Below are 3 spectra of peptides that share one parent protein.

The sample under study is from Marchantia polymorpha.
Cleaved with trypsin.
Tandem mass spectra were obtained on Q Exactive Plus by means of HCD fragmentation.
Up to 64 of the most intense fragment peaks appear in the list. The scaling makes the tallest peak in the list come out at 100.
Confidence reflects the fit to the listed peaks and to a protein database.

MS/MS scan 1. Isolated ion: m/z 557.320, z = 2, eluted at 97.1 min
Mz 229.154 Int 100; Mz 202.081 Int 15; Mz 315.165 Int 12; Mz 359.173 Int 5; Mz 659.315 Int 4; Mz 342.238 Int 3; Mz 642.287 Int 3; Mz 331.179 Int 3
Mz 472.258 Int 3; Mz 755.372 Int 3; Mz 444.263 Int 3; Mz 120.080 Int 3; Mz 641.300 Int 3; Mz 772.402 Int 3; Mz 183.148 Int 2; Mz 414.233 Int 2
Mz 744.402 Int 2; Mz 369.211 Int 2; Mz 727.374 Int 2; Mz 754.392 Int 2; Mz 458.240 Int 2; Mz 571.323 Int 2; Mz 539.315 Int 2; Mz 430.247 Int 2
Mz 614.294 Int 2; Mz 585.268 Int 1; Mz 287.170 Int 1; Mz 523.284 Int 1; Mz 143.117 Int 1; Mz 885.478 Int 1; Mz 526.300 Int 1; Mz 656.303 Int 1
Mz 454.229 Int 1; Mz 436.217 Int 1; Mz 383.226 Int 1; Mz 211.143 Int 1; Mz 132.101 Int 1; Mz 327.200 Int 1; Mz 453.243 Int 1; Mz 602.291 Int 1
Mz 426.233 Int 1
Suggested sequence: SNLVGMGIIPL (confident)
Fragment annotation: 132.10 y1 +L, 229.15 y2 +P, 342.24 y3 +I, 202.08 b2 +SN, 315.17 b3 +L, 414.23 b4 +V, 602.29 b6 +GM, 659.32 b7 +G, 772.40 b8 +I, 885.48 b9 +I, 211.14 y2-H2O, 453.24 b5-H2O, 454.23 b5-NH3, 585.27 b6-NH3, 641.30 b7-H2O, 642.29 b7-NH3, 754.39 b8-H2O, 755.37 b8-NH3, 287.17 a3, 744.40 a8, 327.20 int. NLV, 359.17 int. GMGI

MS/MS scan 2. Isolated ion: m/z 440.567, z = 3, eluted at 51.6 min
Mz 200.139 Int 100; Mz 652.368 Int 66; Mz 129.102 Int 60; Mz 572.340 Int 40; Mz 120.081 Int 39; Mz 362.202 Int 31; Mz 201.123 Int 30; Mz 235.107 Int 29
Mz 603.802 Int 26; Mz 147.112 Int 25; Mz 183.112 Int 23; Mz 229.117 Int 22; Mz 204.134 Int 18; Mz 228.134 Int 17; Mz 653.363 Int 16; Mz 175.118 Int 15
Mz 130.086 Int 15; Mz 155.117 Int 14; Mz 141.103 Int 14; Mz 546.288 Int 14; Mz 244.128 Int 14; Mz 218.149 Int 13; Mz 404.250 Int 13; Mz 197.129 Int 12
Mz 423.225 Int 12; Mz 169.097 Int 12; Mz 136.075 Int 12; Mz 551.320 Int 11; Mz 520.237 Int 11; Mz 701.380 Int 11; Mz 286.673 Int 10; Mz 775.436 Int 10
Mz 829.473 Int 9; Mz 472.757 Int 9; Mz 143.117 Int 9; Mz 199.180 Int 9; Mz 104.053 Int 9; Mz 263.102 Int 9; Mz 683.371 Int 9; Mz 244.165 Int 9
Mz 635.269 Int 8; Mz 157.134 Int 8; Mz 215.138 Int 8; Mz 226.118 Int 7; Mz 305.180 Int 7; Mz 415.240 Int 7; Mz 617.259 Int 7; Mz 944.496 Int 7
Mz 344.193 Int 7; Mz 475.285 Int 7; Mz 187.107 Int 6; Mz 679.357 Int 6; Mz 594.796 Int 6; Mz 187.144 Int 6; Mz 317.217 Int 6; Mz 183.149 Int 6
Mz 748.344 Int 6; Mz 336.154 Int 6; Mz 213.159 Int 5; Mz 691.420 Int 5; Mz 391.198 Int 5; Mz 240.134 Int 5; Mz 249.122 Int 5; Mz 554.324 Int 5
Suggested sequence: IDFDKEPIGTGK (confident)
Fragment annotation: 147.11 y1 +K, 204.13 y2 +G, 305.18 y3 +T, 362.20 y4 +G, 475.29 y5 +I, 572.34 y6 +P, 286.67 y6++, 701.38 y7 +E, 829.47 y8 +K, 415.24 y8++, 944.50 y9 +D, 472.76 y9++, 546.29 y10++ +F, 603.80 y11++ +D, 229.12 b2 +ID, 748.34 b6, 129.10 y1-H2O, 130.09 y1-NH3, 187.11 y2-NH3, 344.19 y4-H2O, 554.32 y6-H2O, 683.37 y7-H2O, 594.80 y11-H2O++, 201.12 a2, 391.20 int. FDK, 520.24 int. FDKE, 120.08 imm. F

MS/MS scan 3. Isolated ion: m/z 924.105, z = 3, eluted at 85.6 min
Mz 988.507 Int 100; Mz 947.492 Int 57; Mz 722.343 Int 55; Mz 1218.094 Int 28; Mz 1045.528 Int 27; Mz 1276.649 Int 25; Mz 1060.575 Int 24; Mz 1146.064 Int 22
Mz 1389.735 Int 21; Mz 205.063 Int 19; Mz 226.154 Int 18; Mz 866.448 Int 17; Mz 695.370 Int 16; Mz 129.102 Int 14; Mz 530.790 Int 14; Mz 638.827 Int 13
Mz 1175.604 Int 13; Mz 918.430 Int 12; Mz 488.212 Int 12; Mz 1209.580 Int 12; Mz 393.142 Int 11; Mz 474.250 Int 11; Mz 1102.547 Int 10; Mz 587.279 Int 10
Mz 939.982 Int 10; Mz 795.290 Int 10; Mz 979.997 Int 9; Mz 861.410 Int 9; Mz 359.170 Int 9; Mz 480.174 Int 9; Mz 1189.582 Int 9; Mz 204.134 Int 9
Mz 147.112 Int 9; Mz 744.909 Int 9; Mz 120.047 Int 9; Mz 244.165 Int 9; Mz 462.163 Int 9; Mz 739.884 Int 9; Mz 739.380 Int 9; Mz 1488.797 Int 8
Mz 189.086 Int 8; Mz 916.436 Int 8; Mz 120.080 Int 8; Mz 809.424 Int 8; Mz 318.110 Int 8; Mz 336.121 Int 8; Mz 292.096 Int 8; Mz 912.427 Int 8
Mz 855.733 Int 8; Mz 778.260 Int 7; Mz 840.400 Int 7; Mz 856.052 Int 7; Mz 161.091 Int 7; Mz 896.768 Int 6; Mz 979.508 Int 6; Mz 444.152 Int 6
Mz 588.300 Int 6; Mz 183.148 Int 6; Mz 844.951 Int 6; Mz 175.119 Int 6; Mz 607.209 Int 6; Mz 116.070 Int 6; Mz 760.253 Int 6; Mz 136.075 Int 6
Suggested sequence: STM(ox)GSSNNPFNEVLTDLPKPGGGSYGK (confident)
Fragment annotation: 147.11 y1 +K, 204.13 y2 +G, 722.34 y8, 947.49 y10 +PK, 474.25 y10++, 1060.58 y11 +L, 530.79 y11++, 1175.60 y12 +D, 588.30 y12++, 1276.65 y13 +T, 638.83 y13++, 1389.74 y14 +L, 695.37 y14++, 1488.80 y15 +V, 744.91 y15++, 809.42 y16++ +E, 866.45 y17++ +N, 939.98 y18++ +F, 988.51 y19++ +P, 1045.53 y20++ +N, 1102.55 y21++ +N, 1146.06 y22++ +S, 1189.58 y23++ +S, 1218.09 y24++ +G, 861.41 y25+++ +M(ox), 189.09 b2 +ST, 336.12 b3 +M(ox), 393.14 b4 +G, 480.17 b5 +S, 795.29 b8 +SNN, 129.10 y1-H2O, 979.51 y19-H2O++, 980.00 y19-NH3++, 1209.58 y24-NH3++, 318.11 b3-H2O, 462.16 b5-H2O, 778.26 b8-NH3, 161.09 a2, 918.43 parent-NH3+++, 205.06 int. M(ox)G, 226.15 int. PK, 292.10 int. M(ox)GS, 359.17 int. NPF, 488.21 int. PFNE, 587.28 int. PFNEV, 120.08 imm. F, 136.08 imm. Y

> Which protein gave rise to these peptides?
aconitate hydratase (AXG93_1409s1050, A0A176WHX0).

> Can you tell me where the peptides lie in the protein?
STMGSSNNPFNEVLTDLPKPGGGSYGK (232-258), IDFDKEPIGTGK (806-817), SNLVGMGIIPL (1045-1055).

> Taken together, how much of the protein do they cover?
The covered part amounts to 50 of 1132 residues (4%).